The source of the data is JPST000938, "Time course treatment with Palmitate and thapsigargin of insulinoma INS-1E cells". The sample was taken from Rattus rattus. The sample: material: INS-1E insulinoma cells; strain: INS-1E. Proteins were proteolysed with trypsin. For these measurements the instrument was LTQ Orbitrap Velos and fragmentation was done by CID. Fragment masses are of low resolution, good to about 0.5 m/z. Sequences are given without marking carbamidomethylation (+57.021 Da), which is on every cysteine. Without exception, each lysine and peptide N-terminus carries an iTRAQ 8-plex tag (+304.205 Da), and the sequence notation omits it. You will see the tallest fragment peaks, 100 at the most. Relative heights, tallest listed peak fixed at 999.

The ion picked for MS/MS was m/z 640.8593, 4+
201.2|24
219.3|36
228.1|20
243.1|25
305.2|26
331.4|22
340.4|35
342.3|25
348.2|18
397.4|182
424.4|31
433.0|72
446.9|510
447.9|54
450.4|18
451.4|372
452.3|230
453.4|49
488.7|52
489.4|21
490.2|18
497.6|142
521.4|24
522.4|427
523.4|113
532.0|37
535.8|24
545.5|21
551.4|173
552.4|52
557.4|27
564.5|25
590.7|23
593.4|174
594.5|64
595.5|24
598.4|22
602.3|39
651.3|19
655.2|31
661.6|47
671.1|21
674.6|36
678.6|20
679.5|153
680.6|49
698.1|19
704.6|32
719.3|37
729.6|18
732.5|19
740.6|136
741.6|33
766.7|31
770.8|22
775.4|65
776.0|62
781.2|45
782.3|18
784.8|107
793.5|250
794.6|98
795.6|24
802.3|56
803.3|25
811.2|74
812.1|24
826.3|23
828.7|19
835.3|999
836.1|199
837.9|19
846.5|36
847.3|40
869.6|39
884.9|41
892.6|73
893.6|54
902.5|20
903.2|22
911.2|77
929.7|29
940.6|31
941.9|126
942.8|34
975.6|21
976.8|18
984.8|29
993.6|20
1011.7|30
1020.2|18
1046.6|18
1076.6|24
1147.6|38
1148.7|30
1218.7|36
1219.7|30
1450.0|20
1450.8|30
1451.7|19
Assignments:
451.4: y1 +K
522.4: y2 +A
593.4: y3 +A
740.6: y4 +F
869.6: y5 +E
940.6: y6 +A
1011.7: y7 +A
784.8: y12 2+
835.3: y13 2+ +T
941.9: y15 2+ +NV
551.4: b2 +FV
679.5: b3 +Q
793.5: b4 +N
397.4: b4 2+
892.6: b5 +V
446.9: b5 2+
846.5: b13 2+
911.2: b14 2+ +E
424.4: a1
497.6: b6 2+ or y7-H2O 2+
552.4: b2 13C
594.5: y3 13C
680.6: b3 13C
741.6: y4 13C
794.6: b4 13C
Putative peptide: FVQNVTSDLQLAAEFAAK, 99%
Elemental formula: C102[13C]14H186N28[15N]2O34
Monoisotopic mass: 2559.4158 Da
Matched intensity: 62%
Bond coverage: 12 of 17
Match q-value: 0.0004
Neutral mass: 2559.408 Da